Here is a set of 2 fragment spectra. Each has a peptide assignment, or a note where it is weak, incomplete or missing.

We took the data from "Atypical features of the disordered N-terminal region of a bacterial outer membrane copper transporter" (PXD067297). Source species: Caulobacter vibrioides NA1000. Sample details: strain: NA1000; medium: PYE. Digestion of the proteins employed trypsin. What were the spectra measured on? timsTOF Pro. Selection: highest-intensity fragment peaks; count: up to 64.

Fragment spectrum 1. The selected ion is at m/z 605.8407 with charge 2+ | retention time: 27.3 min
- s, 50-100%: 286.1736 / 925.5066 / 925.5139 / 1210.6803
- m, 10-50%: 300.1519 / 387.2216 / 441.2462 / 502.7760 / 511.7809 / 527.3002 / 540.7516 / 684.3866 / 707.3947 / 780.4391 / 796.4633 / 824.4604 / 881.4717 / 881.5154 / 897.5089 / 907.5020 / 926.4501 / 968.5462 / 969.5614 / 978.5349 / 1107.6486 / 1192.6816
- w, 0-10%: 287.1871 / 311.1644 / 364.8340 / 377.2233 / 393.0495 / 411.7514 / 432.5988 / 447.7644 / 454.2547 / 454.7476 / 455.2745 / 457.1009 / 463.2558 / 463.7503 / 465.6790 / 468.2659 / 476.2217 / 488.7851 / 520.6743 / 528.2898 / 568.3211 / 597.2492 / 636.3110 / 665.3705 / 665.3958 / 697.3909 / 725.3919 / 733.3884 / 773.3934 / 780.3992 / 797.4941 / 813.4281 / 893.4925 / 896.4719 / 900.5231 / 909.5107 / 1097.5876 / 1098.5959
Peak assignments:
y(3)	286.1736
b(3)	300.1519
y(4)	387.2216
b(9)-H2O++	454.2547
b(9)-NH3++	454.7476
b(9)++	463.2558
b(10)-H2O++	502.7760
b(10)++	511.7809
b(11)++	568.3211
y(7)	684.3866
a(7)	697.3909
b(7)	725.3919
a(8)	796.4633
b(8)	824.4604
a(9)	897.5089
b(9)-H2O	907.5020
b(9)	925.5066
y(10)	968.5462
y(11)	1097.5876
y(11) M+1	1098.5959
Assignment: IEGARPTVTPLG
Match probability: 99%
Elemental formula: C53H91N15O17
Monoisotopic mass: 1209.6717 Da
Cleavage: one end was not made by the enzyme

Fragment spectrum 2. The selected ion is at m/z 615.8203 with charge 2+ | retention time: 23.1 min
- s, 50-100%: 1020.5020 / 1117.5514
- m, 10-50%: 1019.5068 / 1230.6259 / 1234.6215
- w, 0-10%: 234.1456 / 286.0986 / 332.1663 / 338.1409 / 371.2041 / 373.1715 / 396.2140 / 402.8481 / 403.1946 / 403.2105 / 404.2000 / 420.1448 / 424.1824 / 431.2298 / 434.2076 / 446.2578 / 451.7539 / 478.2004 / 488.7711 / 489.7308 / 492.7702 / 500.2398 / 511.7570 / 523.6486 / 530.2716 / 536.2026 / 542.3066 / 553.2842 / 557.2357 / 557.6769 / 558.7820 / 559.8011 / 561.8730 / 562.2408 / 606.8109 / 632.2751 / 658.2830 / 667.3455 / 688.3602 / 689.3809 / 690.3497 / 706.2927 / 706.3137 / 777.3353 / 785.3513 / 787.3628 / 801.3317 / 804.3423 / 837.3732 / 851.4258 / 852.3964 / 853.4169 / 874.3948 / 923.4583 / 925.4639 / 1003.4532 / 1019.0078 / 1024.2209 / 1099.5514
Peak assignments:
internal-PAYA	403.1946
y(4)	446.2578
b(5)	542.3066
prec-H2O++	606.8109
y(8)	852.3964
y(9)	923.4583
y(10)-NH3	1003.4532
y(10)	1020.5020
y(11)-H2O	1099.5514
y(11)	1117.5514
Assignment: LPPAYAGDQ(+0.98)VAK
Match probability: 35%
Lower-ranked matches: other 65%